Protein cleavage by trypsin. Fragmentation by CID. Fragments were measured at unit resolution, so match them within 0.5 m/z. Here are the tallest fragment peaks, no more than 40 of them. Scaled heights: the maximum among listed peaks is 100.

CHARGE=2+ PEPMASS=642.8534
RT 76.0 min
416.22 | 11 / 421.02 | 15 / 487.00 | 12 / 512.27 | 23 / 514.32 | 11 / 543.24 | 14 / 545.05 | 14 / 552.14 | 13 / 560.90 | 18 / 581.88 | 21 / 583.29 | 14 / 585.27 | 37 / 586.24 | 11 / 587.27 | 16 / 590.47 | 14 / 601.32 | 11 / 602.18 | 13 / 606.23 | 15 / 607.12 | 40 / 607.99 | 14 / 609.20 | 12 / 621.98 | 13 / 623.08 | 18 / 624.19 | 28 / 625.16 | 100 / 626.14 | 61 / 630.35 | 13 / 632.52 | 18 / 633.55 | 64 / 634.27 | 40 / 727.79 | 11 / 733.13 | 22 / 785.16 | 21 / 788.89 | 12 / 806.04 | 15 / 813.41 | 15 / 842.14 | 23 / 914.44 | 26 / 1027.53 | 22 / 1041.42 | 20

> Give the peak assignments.
585.27: y5, 813.41: y7, 914.44: y8, 1027.53: y9, 514.32: y9^2, 587.27: b5, 1041.42: b9, 633.55: precursor-18^2, 586.24: y5 M+1

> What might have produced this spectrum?
WALTDIPIMPK
Reliability: confident